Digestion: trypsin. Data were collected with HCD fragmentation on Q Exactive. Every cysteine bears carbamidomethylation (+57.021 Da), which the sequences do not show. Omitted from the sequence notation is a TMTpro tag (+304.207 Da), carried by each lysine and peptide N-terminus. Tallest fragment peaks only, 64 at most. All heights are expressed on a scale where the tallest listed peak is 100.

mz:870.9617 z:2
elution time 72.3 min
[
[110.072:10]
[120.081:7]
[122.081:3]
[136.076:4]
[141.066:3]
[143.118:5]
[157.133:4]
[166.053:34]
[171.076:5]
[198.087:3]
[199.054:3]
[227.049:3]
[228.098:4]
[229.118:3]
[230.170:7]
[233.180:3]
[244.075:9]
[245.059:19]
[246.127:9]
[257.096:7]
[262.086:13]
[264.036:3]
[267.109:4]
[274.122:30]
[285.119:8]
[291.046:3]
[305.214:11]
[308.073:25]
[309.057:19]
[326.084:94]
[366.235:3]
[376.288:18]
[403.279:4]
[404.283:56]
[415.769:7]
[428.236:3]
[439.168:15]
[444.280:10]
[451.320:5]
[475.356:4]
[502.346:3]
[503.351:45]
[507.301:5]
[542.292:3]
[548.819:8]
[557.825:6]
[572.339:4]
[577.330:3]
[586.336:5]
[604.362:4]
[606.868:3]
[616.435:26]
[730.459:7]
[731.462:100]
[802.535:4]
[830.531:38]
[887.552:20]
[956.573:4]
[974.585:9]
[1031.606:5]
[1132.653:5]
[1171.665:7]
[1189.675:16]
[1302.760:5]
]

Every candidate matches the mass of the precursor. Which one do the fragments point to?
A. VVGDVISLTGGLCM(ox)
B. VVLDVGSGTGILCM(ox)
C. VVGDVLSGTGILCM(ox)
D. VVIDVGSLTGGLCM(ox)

VVLDVGSGTGILCM(ox), labeled B. The b and y ion matches total 8 for A, 14 for B, 11 for C and 11 for D.

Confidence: 0.99
Fragment assignments:
166.053 y1
326.084 y2
439.168 y3
404.283 b1
503.351 b2
616.435 b3
731.462 b4
830.531 b5
887.552 b6
974.585 b7
1031.606 b8
1132.653 b9
1189.675 b10
1302.760 b11
262.086 y2-CH4SO
308.073 y2-H2O
956.573 b7-H2O
1171.665 b10-H2O
376.288 a1
475.356 a2
802.535 a5
229.118 internal LD
246.127 internal LC-CO
274.122 internal LC
305.214 cleaved tag